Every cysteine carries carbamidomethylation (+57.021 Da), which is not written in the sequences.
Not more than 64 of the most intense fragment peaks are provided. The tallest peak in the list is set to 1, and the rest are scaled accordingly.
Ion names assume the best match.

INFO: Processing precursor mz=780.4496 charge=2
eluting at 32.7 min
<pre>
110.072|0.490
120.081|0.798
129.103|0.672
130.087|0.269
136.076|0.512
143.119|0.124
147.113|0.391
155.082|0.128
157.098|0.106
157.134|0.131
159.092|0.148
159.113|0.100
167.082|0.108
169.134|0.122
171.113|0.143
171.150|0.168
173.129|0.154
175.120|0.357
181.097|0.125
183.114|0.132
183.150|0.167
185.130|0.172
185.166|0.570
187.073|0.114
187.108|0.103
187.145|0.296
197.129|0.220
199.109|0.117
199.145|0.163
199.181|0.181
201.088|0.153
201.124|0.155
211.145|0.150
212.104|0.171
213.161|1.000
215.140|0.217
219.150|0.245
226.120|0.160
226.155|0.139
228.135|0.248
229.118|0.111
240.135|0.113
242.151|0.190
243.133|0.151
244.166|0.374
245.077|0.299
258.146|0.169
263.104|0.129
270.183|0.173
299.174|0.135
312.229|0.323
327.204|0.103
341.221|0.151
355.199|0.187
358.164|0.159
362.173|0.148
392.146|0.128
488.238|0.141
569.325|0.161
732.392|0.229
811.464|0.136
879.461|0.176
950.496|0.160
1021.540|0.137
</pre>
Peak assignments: y1 = 147.113, y7 = 732.392, y8 = 879.461, y9 = 950.496, y10 = 1021.540, b2 = 213.161, b3 = 312.229, y1-H2O = 129.103, y1-NH3 = 130.087, y2-H2O = 258.146, a2 = 185.166, internal-VQA = 299.174, internal-VVQ = 327.204, imm(F) = 120.081
Proposed peptide: LVVVQAAFGGTQLEK, 0.99
Formula: C71H118N18O21 | Monoisotopic mass: 1558.8719 Da | Cleavages seen: 7 of 14 | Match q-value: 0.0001 | Protein match: Complement C3 (C3, P12387)

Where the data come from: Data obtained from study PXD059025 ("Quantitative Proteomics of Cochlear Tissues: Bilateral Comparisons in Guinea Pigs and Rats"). Organisms in this study: Rattus norvegicus and Cavia porcellus. Sample details: run type: fraction series; material: cochlea (whole tissue); health: healthy; extract: SDS-PAGE in-gel trypsin digest; fraction: gel slice 4. Proteins were proteolysed with trypsin. Tandem mass spectra were obtained on Q Exactive by means of HCD fragmentation.